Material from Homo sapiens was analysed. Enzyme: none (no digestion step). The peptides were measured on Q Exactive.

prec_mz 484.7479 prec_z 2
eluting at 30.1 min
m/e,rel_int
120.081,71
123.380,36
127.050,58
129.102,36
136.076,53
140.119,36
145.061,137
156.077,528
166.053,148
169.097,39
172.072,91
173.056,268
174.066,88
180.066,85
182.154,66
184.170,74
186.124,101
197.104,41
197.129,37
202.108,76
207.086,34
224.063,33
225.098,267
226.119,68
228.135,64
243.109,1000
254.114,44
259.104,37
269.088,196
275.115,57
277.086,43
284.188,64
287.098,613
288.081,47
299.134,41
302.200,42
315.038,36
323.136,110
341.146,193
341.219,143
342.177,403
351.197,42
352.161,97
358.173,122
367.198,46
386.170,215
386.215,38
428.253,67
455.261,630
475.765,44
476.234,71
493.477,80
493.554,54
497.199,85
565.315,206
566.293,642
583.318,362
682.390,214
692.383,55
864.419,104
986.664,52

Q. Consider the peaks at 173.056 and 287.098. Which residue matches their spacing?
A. The peaks are 114.042 apart, matching asparagine (N) with residue mass 114.043.

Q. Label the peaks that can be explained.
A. 156.077: y(1), 243.109: y(2), 342.177: y(3), 455.261: y(4), 228.135: y(4)++, 583.318: y(5), 682.390: y(6), 173.056: b(2), 287.098: b(3), 386.170: b(4), 225.098: y(2)-H2O, 565.315: y(5)-H2O, 566.293: y(5)-NH3, 269.088: b(3)-H2O, 497.199: b(5)-NH3, 145.061: a(2), 259.104: a(3), 358.173: a(4), 476.234: precursor-NH3++, 172.072: internal-GN, 341.219: internal-VQL, 428.253: internal-QLVS

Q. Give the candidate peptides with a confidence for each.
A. {"DGNVQLVSH": "near certain, 99%"}

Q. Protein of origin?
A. F-actin-capping protein subunit alpha-1 (CAPZA1, P52907), residues 201 to 209 (not unique: other genes encoding it, 1).

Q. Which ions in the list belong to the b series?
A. b2, b3 and b4.

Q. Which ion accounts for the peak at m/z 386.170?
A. The signal at m/z 386.170 corresponds to b(4), namely the first 4 residues (DGNV), charge 1+.

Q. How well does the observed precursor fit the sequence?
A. Calculated m/z: 484.7434; error: +9.2 ppm.